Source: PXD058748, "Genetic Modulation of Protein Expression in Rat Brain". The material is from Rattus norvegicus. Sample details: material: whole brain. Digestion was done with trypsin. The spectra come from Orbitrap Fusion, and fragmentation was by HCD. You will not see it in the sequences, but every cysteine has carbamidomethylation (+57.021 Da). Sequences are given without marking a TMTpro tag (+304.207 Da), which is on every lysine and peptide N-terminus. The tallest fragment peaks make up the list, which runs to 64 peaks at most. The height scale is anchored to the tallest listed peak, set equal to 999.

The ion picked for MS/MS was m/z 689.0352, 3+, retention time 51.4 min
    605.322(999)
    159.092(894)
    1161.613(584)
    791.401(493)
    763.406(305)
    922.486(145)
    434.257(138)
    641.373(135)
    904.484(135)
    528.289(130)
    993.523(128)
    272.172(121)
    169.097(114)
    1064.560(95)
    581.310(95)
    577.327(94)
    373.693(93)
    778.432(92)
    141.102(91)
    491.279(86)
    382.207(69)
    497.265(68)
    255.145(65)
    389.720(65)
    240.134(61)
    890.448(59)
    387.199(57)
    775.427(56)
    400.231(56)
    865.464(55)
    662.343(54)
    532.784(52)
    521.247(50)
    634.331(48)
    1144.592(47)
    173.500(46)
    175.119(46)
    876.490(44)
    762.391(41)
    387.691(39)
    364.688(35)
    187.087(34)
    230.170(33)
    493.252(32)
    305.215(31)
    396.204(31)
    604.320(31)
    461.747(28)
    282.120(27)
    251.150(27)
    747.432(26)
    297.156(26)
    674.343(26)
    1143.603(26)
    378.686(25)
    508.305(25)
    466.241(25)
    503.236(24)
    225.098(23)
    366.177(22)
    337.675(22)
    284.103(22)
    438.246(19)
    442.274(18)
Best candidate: EGNWLPAAGSHLQQPR
Certainty: high
Also possible: none
Error: +0.6 ppm; Matched intensity: 85%
Ions assigned: 605.322 [b3+] | 159.092 [imm(W)] | 1161.613 [y11+] | 791.401 [b4+] | 763.406 [a4+] | 922.486 [y8+] | 434.257 [b1+] | 641.373 [y5+] | 904.484 [b5+] | 528.289 [y4+] | 993.523 [y9+] | 272.172 [y2+] | 169.097 [internal PA] | 1064.560 [y10+] | 581.310 [y11++] | 577.327 [a3+] | 778.432 [y6+] | 141.102 [internal PA-CO] | 491.279 [b2+] | 497.265 [y9++] | 255.145 [y2-NH3+] | 389.720 [y6++] | 240.134 [internal PAA] | 400.231 [y3+] | 865.464 [y7+] | 532.784 [y10++] | 521.247 [internal PAAGSH] | 1144.592 [y11-NH3+] | 175.119 [y1+] | 876.490 [a5+] | 305.215 [intact tag] | 461.747 [y8++] | 282.120 [internal GSH] | 251.150 [internal HL] | 297.156 [internal PAAG] | 1143.603 [b8+] | 466.241 [internal SHLQ] | 225.098 [internal SH]